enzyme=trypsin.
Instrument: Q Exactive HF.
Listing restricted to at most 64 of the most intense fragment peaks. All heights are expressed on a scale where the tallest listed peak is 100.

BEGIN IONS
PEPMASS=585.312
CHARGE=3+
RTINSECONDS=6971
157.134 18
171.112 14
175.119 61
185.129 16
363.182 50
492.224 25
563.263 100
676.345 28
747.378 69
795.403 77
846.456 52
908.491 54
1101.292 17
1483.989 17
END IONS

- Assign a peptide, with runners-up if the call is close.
  - VPGNDLQALVALAEGMR	0.99

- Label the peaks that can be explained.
  internal-AL-CO	157.13
internal-VA	171.11
y(1)	175.12
internal-AL	185.13
y(3)	363.18
y(4)	492.22
y(5)	563.26
y(6)	676.35
y(7)	747.38
b(8)	795.40
y(8)	846.46
b(9)	908.49

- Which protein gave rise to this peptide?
  Alpha/beta hydrolase (NMQ05_17625, A0ACD4B601, Microbacterium maritypicum), residues 179 to 195 (not unique: other genes encoding it, 2).

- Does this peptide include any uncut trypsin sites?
  None were missed.